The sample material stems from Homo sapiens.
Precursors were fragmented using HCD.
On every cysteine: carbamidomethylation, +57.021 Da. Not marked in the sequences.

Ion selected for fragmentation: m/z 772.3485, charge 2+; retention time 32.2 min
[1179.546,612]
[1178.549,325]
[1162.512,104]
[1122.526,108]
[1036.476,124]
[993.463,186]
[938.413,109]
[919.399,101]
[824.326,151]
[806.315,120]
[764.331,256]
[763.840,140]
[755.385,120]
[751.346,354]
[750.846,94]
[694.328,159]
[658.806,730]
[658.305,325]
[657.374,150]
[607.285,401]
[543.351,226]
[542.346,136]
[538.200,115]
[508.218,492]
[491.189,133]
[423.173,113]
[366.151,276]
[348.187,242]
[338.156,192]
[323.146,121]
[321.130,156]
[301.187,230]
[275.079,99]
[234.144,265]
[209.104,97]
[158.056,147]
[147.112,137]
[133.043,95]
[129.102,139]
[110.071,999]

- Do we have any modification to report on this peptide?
  Yes. Present: carbamylation on the N-terminus.

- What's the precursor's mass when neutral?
  Subtract 1.00728 from the m/z and multiply the result by 2: 1542.682 Da.

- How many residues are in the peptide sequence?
  The peptide has 14 residues.

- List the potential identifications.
  (carb)-NAHGDANTIVCNSK
Confidence: 99%

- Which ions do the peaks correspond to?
  m/z 110.071: Imm-H
m/z 508.218: y4+
m/z 607.285: y5+
m/z 1178.549: y11+
m/z 658.305: y12++
m/z 366.151: b3+
m/z 234.144: y2+
m/z 348.187: y3+
m/z 338.156: a3+
m/z 824.326: b8+
m/z 158.056: b1+
m/z 763.840: p-NH3++
m/z 129.102: y1-H2O+
m/z 147.112: y1+
m/z 491.189: y4-NH3+
m/z 1036.476: b10+
m/z 806.315: b8-H2O+
m/z 538.200: b5+
m/z 423.173: b4+
m/z 919.399: b9-H2O+
m/z 275.079: CN internal
m/z 209.104: AH internal
m/z 133.043: Imm-C(cam)

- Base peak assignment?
  m/z 110.071 is due to Imm-H, that is, the immonium ion of histidine.

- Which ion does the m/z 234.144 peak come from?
  m/z 234.144 is identified as y2+, representing the last 2 residues (SK), charge 1+.